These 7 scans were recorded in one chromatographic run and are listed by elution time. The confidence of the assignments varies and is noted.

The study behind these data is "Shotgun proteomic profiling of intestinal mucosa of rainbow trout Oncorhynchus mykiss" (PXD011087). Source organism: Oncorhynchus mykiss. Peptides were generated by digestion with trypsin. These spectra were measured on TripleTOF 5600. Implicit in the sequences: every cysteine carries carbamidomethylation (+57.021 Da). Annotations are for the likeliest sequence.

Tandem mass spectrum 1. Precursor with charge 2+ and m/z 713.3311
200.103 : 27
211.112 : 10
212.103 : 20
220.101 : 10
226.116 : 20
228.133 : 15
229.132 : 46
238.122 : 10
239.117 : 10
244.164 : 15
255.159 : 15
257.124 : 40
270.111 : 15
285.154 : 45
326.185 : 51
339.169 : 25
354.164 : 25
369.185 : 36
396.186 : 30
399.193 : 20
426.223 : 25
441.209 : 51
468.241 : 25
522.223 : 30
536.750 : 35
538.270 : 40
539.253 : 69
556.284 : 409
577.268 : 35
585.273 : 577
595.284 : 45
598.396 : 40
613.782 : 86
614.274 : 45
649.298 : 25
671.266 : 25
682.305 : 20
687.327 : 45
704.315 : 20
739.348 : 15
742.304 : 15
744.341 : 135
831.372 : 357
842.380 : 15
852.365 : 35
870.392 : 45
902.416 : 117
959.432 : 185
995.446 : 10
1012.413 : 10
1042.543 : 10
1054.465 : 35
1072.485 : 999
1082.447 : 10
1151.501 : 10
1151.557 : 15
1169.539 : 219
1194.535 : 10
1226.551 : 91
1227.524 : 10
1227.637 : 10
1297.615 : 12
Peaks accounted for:
556.284 → y6
687.327 → y7 +M
744.341 → y8 +G
831.372 → y9 +S
902.416 → y10 +A
959.432 → y11 +G
1297.615 → y15
649.298 → y15(2+)
226.116 → b3 +GAP
595.284 → b8
682.305 → b9 +S
739.348 → b10 +G
870.392 → b11 +M
1194.535 → b15
369.185 → y4-17
539.253 → y6-17
577.268 → b8-18
852.365 → b11-18
842.380 → a11
704.315 → p-18(2+)
212.103 → GPG internal
339.169 → PGSP internal
396.186 → PGSPG internal
Top candidate: GAPGSPGASGMP[Oxidation]GPGGR - 70% or GAPGSPGASGMPGP[Oxidation]GGR - 25%

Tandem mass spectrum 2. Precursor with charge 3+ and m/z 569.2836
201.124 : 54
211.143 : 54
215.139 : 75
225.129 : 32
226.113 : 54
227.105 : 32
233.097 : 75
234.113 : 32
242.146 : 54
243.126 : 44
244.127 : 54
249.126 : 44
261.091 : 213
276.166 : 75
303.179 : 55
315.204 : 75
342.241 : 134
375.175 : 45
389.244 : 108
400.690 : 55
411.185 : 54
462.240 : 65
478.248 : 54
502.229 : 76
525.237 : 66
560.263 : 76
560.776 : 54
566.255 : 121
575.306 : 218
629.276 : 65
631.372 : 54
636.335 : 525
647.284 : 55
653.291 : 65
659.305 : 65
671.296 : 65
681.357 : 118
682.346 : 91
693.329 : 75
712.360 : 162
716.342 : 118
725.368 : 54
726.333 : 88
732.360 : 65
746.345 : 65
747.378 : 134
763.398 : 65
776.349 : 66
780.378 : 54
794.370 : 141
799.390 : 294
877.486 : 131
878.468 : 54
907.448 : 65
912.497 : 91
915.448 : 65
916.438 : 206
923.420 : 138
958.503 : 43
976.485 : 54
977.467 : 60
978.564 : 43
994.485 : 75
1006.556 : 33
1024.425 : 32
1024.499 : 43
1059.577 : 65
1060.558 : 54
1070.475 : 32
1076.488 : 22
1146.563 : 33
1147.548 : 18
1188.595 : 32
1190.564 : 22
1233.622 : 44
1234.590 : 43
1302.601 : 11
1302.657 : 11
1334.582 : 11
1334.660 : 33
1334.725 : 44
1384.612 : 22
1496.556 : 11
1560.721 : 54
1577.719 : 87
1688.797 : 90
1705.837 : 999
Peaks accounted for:
389.244 → y3 +LEK
575.306 → y5 +GE
712.360 → y6 +H
799.390 → y7 +S
1146.563 → y10 +SFL
1233.622 → y11 +S
1334.660 → y12 +T
1577.719 → y14 +DQ
244.127 → b2 +KD
560.263 → b5 +QTS
794.370 → b7 +SF
907.448 → b8 +L
994.485 → b9 +S
659.305 → b12(2+) +HGE
780.378 → b14(2+) +LE
1560.721 → y14-17
227.105 → b2-17
776.349 → b7-18
976.485 → b9-18
977.467 → b9-17
1705.837 → p
Top candidate: KDQTSSFLSHGELEK - 99%

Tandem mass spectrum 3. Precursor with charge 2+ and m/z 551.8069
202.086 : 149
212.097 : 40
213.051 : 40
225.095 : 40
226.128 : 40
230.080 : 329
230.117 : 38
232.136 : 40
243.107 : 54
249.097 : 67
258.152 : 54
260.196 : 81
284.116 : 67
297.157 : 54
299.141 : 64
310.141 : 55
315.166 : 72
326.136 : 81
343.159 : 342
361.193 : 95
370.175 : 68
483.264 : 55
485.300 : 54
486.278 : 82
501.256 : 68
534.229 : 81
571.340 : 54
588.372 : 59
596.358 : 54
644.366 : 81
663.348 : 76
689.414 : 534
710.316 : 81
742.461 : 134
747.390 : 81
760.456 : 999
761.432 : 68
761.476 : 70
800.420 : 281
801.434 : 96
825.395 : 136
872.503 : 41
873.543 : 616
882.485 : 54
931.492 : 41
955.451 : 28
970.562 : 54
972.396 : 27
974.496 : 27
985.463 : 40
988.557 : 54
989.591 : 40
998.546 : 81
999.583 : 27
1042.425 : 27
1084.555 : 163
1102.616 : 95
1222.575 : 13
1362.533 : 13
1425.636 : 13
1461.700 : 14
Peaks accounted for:
260.196 → y2 +IK
588.372 → y5 +QSL
689.414 → y6 +T
760.456 → y7 +A
873.543 → y8 +L
988.557 → y9 +D
230.080 → b2 +ND
343.159 → b3 +L
571.340 → y5-17
970.562 → y9-18
486.278 → y9-17(2+)
213.051 → b2-17
326.136 → b3-17
825.395 → b8-18
202.086 → a2
315.166 → a3
Top candidate: NDLATQSLIK - 99%

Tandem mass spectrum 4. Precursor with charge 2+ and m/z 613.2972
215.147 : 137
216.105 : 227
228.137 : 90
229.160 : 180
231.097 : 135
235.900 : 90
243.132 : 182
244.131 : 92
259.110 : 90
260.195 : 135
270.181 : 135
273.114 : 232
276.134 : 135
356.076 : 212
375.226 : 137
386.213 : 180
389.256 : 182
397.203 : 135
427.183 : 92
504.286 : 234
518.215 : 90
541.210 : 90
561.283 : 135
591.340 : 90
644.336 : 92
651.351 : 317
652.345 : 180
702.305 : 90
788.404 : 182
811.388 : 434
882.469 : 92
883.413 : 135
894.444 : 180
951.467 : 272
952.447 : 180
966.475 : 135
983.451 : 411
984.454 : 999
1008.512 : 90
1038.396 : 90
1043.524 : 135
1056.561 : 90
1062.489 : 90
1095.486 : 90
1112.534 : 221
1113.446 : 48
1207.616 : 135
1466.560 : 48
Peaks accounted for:
389.256 → y3 +TIR
504.286 → y4 +D
651.351 → y5 +F
811.388 → y6 +C
983.451 → y8 +TA
1112.534 → y9 +E
243.132 → b2 +IE
1095.486 → y9-17
397.203 → b4-18
Top candidate: IETACFDTIR - 99%

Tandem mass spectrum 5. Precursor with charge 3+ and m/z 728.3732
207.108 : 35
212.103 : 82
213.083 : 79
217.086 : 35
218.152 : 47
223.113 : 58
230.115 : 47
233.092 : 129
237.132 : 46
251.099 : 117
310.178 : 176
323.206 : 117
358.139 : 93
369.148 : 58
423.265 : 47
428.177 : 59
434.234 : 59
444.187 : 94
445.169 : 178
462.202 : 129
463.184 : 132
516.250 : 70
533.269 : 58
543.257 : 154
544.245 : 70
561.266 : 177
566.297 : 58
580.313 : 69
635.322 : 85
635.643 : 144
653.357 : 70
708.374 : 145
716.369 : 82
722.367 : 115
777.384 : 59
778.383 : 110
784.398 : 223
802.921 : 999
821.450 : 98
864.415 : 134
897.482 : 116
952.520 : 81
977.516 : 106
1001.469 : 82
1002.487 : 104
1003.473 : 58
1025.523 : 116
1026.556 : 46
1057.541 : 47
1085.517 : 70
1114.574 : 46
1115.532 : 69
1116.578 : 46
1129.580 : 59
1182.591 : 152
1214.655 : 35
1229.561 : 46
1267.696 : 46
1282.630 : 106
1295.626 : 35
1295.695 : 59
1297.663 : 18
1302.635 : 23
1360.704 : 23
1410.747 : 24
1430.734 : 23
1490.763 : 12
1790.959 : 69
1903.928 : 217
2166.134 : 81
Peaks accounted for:
310.178 → y2 +YK
423.265 → y3 +L
653.357 → y5 +TE
784.398 → y6 +M
897.482 → y7 +I
1025.523 → y8 +Q
1282.630 → y10 +EQ
1410.747 → y11 +K
802.921 → y13(2+) +PP
1790.959 → y15 +SV
977.516 → y16(2+) +Y
230.115 → b2 +QT
1490.763 → y12-17
212.103 → b2-18
213.083 → b2-17
462.202 → b4-18
463.184 → b4-17
561.266 → b5-18
635.322 → b11-17(2+)
722.367 → p-18(3+)
580.313 → PPKEQ internal
708.374 → PPKEQQ internal
Top candidate: QTYSVPPKEQQIMTELYK - 99%

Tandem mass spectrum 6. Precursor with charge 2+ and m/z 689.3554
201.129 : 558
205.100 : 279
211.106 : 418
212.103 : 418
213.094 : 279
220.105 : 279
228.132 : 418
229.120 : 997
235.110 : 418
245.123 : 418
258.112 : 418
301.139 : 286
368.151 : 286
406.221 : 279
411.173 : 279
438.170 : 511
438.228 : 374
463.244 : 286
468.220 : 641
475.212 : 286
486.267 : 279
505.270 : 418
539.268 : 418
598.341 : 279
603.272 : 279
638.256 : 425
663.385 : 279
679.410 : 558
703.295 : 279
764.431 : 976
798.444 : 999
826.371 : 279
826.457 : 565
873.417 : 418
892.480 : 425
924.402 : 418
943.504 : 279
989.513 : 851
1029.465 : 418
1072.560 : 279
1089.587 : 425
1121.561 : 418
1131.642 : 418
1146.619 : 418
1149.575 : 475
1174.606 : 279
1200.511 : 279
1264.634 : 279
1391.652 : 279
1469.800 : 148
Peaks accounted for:
663.385 → y5
764.431 → y6 +T
892.480 → y7 +Q
1149.575 → y9 +EQ
229.120 → b2 +DI
438.228 → y7-17(2+)
211.106 → b2-18
Top candidate: DIEQQTFDIIR - 90%

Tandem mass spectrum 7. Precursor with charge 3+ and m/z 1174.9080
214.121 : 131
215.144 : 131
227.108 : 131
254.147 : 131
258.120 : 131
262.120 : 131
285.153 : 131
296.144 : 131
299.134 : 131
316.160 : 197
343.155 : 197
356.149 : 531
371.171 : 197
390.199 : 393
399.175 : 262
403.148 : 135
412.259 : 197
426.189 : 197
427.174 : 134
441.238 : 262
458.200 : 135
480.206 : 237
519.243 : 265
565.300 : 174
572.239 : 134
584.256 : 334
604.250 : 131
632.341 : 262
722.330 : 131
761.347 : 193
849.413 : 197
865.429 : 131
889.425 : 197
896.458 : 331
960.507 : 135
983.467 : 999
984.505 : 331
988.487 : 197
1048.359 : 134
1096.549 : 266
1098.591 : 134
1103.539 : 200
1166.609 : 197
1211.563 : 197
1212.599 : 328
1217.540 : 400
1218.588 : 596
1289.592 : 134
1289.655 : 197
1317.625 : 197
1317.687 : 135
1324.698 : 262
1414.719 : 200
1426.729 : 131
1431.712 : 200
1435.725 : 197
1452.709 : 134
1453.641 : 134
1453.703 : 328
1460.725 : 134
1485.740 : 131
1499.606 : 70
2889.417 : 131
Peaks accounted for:
519.243 → y4
632.341 → y5 +I
896.458 → y7 +TY
983.467 → y8 +S
1096.549 → y9 +I
1324.698 → y11 +ID
1453.703 → y12 +E
1103.539 → y19(2+)
1426.729 → y24(2+)
1218.588 → b10
1317.625 → b11 +V
1431.712 → b12 +N
1435.725 → y12-18
988.487 → y17-17(2+)
427.174 → b4-17
1289.655 → a11
584.256 → PEEID internal
Top candidate: TLNDVQDRFEVNVAELPEEIDISTYIEQSR - 90%